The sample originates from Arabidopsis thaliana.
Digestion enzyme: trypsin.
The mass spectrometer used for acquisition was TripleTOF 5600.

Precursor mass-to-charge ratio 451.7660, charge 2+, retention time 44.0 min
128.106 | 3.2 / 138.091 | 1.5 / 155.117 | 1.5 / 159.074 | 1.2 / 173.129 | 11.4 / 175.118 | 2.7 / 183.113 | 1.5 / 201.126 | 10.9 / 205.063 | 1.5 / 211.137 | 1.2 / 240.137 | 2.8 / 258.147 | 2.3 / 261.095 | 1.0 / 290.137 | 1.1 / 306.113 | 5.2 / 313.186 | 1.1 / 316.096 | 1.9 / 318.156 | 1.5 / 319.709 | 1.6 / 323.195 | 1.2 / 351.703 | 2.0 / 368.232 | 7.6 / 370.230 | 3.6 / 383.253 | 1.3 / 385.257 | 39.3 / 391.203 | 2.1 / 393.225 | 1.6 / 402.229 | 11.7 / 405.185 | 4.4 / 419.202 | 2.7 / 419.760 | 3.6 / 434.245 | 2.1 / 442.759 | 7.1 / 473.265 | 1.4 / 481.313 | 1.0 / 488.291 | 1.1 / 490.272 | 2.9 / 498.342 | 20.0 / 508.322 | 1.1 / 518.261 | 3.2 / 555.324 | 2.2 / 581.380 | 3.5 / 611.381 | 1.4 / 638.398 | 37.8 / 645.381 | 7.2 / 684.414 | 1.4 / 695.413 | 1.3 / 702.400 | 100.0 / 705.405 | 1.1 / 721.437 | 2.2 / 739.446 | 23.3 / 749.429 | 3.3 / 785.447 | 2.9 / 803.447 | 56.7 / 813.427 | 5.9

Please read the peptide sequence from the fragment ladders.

The precursor ion at m/z 451.7660 carries charge 2+, so its neutral mass is 901.517 Da.

The y ions, taken from the C-terminus, build up from water plus a proton (19.018):
y1 175.118: +156.100 = R
y3 385.257: +210.139 = possibly L/I + P
y4 498.342: +113.085 = L/I
y5 645.381: +147.039 = M(+15.99)
y6 702.400: +57.019 = G
y7 803.447: +101.047 = T
From the final y ion to the whole peptide (MH+): 99.08 = V

Start at 1.007 (a proton) and follow the b series from the N-terminus:
b2 201.126: +200.119 = possibly L/I + S, or T + V
b3 258.147: +57.021 = G
b4 405.185: +147.038 = M(+15.99)
b5 518.261: +113.076 = L/I
From: last b ion; to: whole peptide (MH+ - H2O); difference: 366.25 = an unassigned stretch

Partial sequence: VTGM[Oxidation]L[210.139 Da]R. L is written for L/I.

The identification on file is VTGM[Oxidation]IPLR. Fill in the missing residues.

The gap of 210.139 is PL, calculated 210.137.
Calculated mass 901.506 Da; observed 901.517 Da.

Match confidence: very high
Interpreted peaks:
ion	m/z
y_1	175.118
y_3	385.257
y_4	498.342
y_5	645.381
y_5(2+)	323.195
y_6	702.400
y_6(2+)	351.703
y_7	803.447
y_7(2+)	402.229
b_2	201.126
b_3	258.147
b_4	405.185
b_5	518.261
y_3-NH3	368.232
y_4-NH3	481.313
y_5-CH4SO	581.380
y_6-CH4SO	638.398
y_7-CH4SO	739.446
y_7-H2O	785.447
y_7-CH4SO(2+)	370.230
y_7-H2O(2+)	393.225
b_2-H2O	183.113
b_3-H2O	240.137
a_2	173.129
a_5	490.272
precursor-CH4SO(2+)	419.760
precursor-H2O(2+)	442.759
internal-GM[Oxidation]	205.063
internal-TGM[Oxidation]	306.113